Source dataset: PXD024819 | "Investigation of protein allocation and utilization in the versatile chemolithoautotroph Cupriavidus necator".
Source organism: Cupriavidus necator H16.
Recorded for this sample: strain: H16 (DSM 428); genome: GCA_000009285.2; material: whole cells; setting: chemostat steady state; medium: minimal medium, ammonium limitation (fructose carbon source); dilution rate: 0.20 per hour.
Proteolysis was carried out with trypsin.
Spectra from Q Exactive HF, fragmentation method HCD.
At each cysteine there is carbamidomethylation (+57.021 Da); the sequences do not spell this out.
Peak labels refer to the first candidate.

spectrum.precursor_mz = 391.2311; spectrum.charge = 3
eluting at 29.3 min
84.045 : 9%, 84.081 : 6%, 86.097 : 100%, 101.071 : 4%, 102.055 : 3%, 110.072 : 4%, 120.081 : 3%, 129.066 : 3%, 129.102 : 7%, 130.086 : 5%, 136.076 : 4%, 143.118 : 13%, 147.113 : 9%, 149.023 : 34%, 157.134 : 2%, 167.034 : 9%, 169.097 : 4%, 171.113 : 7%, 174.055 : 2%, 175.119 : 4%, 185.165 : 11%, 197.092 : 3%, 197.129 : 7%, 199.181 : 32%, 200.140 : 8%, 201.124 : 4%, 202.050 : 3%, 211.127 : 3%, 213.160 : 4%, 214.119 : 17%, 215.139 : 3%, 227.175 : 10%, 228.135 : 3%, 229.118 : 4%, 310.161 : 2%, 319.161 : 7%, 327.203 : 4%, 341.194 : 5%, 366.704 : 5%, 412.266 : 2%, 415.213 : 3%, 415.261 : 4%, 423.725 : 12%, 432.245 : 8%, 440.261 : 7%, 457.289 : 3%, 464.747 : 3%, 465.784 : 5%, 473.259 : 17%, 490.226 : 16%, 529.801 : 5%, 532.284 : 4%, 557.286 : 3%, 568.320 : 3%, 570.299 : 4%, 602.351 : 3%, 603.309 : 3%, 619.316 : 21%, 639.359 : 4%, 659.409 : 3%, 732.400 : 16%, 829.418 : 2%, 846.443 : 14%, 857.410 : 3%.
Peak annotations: 147.113 is y1 +K, 319.161 is y3 +GD, 532.284 is y5 +GR, 619.316 is y6 +S, 310.161 is y6^2, 732.400 is y7 +L, 366.704 is y7^2, 846.443 is y8 +N, 423.725 is y8^2, 473.259 is y9^2 +V, 529.801 is y10^2 +L, 227.175 is b2 +LL, 129.102 is y1-18, 130.086 is y1-17, 829.418 is y8-17, 415.213 is y8-17^2, 464.747 is y9-17^2, 199.181 is a2, 185.165 is internal LV-28, 200.140 is internal NL-28, 201.124 is internal LS, 213.160 is internal LV, 214.119 is internal VN, 228.135 is internal NL, 327.203 is internal LVN, 84.081 is K-17 immonium, 86.097 is L/I immonium
Peptide call: LLVNLSGRGDK
Conf.: very strong
PTMs: none; Monoisotopic mass: 1170.6721 Da; Intensity explained: 62%; Bond coverage: 8 of 10; From protein: Tryptophan synthase beta chain (trpB, Q0K8H5); Protein positions: 374-384; Observed mass: 1170.671 Da; Specificity: one end was not made by the enzyme